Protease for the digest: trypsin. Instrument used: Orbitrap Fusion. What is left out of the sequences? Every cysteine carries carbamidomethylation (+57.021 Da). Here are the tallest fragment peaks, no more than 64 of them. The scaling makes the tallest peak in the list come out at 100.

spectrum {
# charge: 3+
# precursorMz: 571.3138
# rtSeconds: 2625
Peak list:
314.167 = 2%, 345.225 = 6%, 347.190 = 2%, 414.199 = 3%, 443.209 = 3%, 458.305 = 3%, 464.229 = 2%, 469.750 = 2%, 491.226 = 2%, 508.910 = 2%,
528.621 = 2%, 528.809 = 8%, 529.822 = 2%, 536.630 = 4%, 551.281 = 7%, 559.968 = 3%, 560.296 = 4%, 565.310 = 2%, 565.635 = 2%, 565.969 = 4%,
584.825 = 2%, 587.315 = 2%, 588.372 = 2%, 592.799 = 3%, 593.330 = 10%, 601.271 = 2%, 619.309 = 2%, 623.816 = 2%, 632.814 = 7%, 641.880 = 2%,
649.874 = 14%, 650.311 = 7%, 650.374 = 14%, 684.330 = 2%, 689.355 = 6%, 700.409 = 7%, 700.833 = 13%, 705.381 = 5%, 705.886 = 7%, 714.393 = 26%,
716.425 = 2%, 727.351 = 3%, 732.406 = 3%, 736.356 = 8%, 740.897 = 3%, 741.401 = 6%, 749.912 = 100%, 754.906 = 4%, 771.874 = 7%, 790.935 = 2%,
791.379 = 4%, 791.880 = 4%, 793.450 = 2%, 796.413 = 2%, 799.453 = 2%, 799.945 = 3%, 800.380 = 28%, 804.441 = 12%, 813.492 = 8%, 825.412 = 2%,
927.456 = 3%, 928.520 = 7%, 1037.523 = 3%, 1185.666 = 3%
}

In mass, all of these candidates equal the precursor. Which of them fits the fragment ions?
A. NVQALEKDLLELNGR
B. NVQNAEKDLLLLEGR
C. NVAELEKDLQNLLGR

C, that is, NVAELEKDLQNLLGR.

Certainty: confident
Peak annotations: 749.912 (y13++), 714.393 (y12++), 650.374 (y11++ 13C), 649.874 (y11++), 593.330 (y10++), 528.809 (y9++), 813.492 (y7+), 928.520 (y8+), 700.409 (y6+), 705.886 (y12-NH3++), 345.225 (y3+), 741.401 (y13-NH3++), 705.381 (y12-H2O++), 565.969 (precursor-NH3+++ 13C), 740.897 (b13++), 458.305 (y4+), 1185.666 (y10+), 414.199 (b4+), 565.635 (precursor-NH3+++), 790.935 (y14-NH3++), 565.310 (precursor-H2O+++), 619.309 (b11-NH3++), 799.453 (y14++), 584.825 (y10-NH3++)